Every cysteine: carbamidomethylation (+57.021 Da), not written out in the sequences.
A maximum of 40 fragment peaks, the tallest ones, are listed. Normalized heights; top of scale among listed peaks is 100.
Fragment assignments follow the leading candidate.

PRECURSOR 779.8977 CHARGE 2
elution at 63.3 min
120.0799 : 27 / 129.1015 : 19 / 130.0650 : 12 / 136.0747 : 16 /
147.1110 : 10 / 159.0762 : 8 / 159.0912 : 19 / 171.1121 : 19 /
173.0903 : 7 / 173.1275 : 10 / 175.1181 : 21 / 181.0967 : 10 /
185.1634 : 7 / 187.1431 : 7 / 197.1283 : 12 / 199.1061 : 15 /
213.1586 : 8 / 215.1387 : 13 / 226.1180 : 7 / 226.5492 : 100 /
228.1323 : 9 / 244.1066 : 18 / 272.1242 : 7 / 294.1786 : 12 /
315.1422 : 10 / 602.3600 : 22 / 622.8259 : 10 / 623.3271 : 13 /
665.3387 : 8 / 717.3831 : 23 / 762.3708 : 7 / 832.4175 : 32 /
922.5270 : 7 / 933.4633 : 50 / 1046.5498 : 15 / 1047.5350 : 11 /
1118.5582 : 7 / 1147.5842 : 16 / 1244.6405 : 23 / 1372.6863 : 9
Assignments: 175.1181 (y_1 +R), 602.3600 (y_6), 717.3831 (y_7 +D), 832.4175 (y_8 +N(deam)), 933.4633 (y_9 +T), 1046.5498 (y_10 +I), 1147.5842 (y_11 +T), 1244.6405 (y_12 +P), 622.8259 (y_12 2+), 1372.6863 (y_14 +GA), 244.1066 (b_2 +WG), 315.1422 (b_3 +A), 171.1121 (int(VA)), 181.0967 (int(PT-H2O)), 187.1431 (int(TI-CO)), 197.1283 (int(TI-H2O)), 199.1061 (int(PT)), 215.1387 (int(TI)), 226.1180 (int(GAP)), 272.1242 (int(DGV)), 159.0912 (Imm-W), 623.3271 (y_12 2+ 13C)
ID: WGAPTITN(deam)DGVTVAR
Match confidence: 0.99
Mods: deamidation on N8 | Elemental formula: C68H107N19O23 | Calculated mass: 1557.7787 Da | Backbone bonds with an ion: 10 of 14 | Neutral mass: 1557.781 Da

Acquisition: Sample details: material: tomb wall material. For digestion, trypsin was used. Instrument for these spectra: Orbitrap Exploris 480.